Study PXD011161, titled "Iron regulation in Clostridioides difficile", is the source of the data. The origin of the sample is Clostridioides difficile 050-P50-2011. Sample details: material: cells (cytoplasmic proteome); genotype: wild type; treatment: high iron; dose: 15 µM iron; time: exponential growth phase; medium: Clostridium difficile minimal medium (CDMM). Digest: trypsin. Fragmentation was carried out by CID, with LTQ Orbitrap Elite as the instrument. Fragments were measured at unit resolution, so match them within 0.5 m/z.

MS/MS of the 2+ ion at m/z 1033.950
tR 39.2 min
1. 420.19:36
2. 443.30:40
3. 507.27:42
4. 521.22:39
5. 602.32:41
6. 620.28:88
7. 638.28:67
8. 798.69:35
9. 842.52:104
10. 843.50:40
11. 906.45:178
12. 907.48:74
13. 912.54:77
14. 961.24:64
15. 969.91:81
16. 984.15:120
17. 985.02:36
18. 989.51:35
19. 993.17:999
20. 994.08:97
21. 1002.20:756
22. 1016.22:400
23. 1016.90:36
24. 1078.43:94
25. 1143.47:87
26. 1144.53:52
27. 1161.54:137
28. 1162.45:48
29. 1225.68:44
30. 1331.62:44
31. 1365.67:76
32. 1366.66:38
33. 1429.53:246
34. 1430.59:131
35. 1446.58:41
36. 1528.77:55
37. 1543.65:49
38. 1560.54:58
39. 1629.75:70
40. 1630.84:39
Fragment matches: 507.27 [y5], 906.45 [y9], 1078.43 [y11], 1225.68 [y12], 1429.53 [y14], 1528.77 [y15], 1629.75 [y16], 912.54 [y18^2], 969.91 [y19^2], 638.28 [b6], 842.52 [b8], 989.51 [b9], 1161.54 [b11], 1331.62 [b13], 1560.54 [b15], 420.19 [b4-H2O], 521.22 [b5-H2O], 620.28 [b6-H2O], 1143.47 [b11-H2O], 1543.65 [b15-NH3], 843.50 [b8 iso1], 907.48 [y9 iso1], 1162.45 [b11 iso1], 1430.59 [y14 iso1], 1630.84 [y16 iso1]
Ranking:
- ENGHTVGFM[+15.9949]GDGINDAAAM[+15.9949]K [0.99]
Mods: oxidation on M9 and oxidation on M19
Chemical formula: C84H131N25O32S2
Monoisotopic mass: 2065.8833 Da
Intensity explained: 41%
Bonds covered: 10 of 19
Measured neutral mass: 2065.885 Da